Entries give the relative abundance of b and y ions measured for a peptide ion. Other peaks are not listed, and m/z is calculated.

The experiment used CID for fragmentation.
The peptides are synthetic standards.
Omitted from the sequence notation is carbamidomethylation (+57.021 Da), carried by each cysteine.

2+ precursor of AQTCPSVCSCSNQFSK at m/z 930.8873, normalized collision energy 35
<peaks>
301.151 | 3 (b_3),
381.213 | 5 (y_3),
461.181 | 7 (b_4),
509.272 | 4 (y_4),
623.315 | 9 (y_5),
645.266 | 2 (b_6),
652.274 | 4 (y_11(2+)),
700.800 | 22 (y_12(2+)),
710.347 | 8 (y_6),
744.334 | 11 (b_7),
780.816 | 60 (y_13(2+)),
831.339 | 62 (y_14(2+)),
870.377 | 13 (y_7),
895.369 | 12 (y_15(2+)),
904.365 | 8 (b_8),
957.409 | 18 (y_8),
991.397 | 7 (b_9),
1117.440 | 33 (y_9),
1151.428 | 3 (b_10),
1216.509 | 14 (y_10),
1238.460 | 3 (b_11),
1303.541 | 7 (y_11),
1400.593 | 100 (y_12),
1480.561 | 12 (b_13),
1560.624 | 8 (y_13),
1627.630 | 5 (b_14),
1661.672 | 10 (y_14),
1714.662 | 8 (b_15)
</peaks>

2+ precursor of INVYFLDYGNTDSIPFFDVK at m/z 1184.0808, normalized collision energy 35
<peaks>
361.208 | 2 (y_3),
490.266 | 1 (b_4),
508.277 | 6 (y_4),
637.334 | 3 (b_5),
655.345 | 1 (y_5),
750.419 | 2 (b_6),
751.862 | 2 (y_13(2+)),
752.398 | 100 (y_6),
865.445 | 9 (b_7),
865.917 | 3 (y_15(2+)),
952.514 | 5 (y_8),
1020.983 | 1 (y_17(2+)),
1028.509 | 7 (b_8),
1067.541 | 5 (y_9),
1085.530 | 3 (b_9),
1168.589 | 4 (y_10),
1199.573 | 1 (b_10),
1282.631 | 5 (y_11),
1300.621 | 3 (b_11),
1339.653 | 17 (y_12),
1415.648 | 3 (b_12),
1502.680 | 11 (b_13),
1615.764 | 33 (b_14),
1617.743 | 16 (y_14),
1730.827 | 4 (y_15),
1859.885 | 1 (b_16),
1877.896 | 2 (y_16)
</peaks>

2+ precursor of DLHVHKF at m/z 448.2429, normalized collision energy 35
<peaks>
166.086 | 6 (y_1),
229.118 | 3 (b_2),
265.658 | 4 (y_4(2+)),
294.181 | 17 (y_2),
334.187 | 44 (y_5(2+)),
366.177 | 100 (b_3),
390.729 | 41 (y_6(2+)),
431.240 | 24 (y_3),
465.246 | 8 (b_4),
530.309 | 16 (y_4),
602.305 | 14 (b_5),
667.367 | 10 (y_5),
730.399 | 6 (b_6)
</peaks>

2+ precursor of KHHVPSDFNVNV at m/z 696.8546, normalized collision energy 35
<peaks>
232.129 | 7 (y_2),
266.161 | 11 (b_2),
331.198 | 2 (y_3),
343.690 | 2 (b_6(2+)),
401.204 | 1 (b_7(2+)),
403.220 | 8 (b_3),
445.241 | 2 (y_4),
474.738 | 3 (b_8(2+)),
502.288 | 69 (b_4),
531.759 | 20 (b_9(2+)),
564.278 | 4 (y_10(2+)),
581.294 | 77 (b_10(2+)),
592.309 | 9 (y_5),
599.341 | 6 (b_5),
632.807 | 15 (y_11(2+)),
638.315 | 100 (b_11(2+)),
686.373 | 3 (b_6),
794.368 | 2 (y_7),
801.400 | 19 (b_7),
891.421 | 95 (y_8),
948.469 | 8 (b_8),
990.489 | 10 (y_9),
1062.512 | 8 (b_9),
1127.548 | 17 (y_10),
1161.580 | 22 (b_10),
1264.607 | 4 (y_11)
</peaks>

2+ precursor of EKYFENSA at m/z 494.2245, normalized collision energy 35
<peaks>
177.087 | 40 (y_2),
291.130 | 73 (y_3),
420.173 | 80 (y_4),
421.208 | 27 (b_3),
449.701 | 53 (b_7(2+)),
567.241 | 53 (y_5),
568.277 | 47 (b_4),
697.319 | 27 (b_5),
730.304 | 100 (y_6),
811.362 | 20 (b_6),
898.394 | 13 (b_7)
</peaks>

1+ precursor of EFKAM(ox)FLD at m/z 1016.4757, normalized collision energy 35
<peaks>
394.197 | 2 (y_3),
405.213 | 5 (b_3),
476.250 | 10 (b_4),
541.233 | 18 (y_4),
612.270 | 10 (y_5),
623.286 | 25 (b_5),
740.365 | 39 (y_6),
770.354 | 41 (b_6),
883.438 | 100 (b_7),
887.433 | 27 (y_7)
</peaks>

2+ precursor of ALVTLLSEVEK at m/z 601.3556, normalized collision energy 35
<peaks>
185.128 | 7 (b_2),
276.155 | 5 (y_2),
284.197 | 13 (b_3),
375.224 | 10 (y_3),
385.245 | 12 (b_4),
498.329 | 49 (b_5),
504.266 | 37 (y_4),
509.295 | 18 (y_9(2+)),
565.837 | 2 (y_10(2+)),
591.298 | 82 (y_5),
611.413 | 24 (b_6),
698.445 | 23 (b_7),
704.383 | 100 (y_6),
817.467 | 21 (y_7),
827.487 | 6 (b_8),
918.514 | 58 (y_8),
926.556 | 10 (b_9),
1017.583 | 30 (y_9),
1055.598 | 16 (b_10)
</peaks>

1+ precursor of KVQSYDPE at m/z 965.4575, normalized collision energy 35
<peaks>
356.229 | 1 (b_3),
443.261 | 1 (b_4),
606.325 | 6 (b_5),
721.352 | 100 (b_6),
818.404 | 2 (b_7),
837.362 | 2 (y_7)
</peaks>

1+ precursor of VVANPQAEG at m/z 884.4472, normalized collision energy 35
<peaks>
384.224 | 2 (b_4),
481.277 | 2 (b_5),
501.230 | 52 (y_5),
609.336 | 10 (b_6),
615.273 | 20 (y_6),
680.373 | 41 (b_7),
686.310 | 10 (y_7),
785.379 | 3 (y_8),
809.415 | 100 (b_8)
</peaks>

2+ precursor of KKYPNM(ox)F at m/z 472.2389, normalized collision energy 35
<peaks>
166.086 | 15 (y_1),
257.197 | 18 (b_2),
313.122 | 20 (y_2),
389.699 | 100 (b_6(2+)),
408.191 | 2 (y_6(2+)),
420.261 | 53 (b_3),
427.165 | 16 (y_3),
517.313 | 2 (b_4),
524.217 | 78 (y_4),
631.356 | 15 (b_5),
687.281 | 69 (y_5),
778.392 | 13 (b_6),
815.376 | 42 (y_6)
</peaks>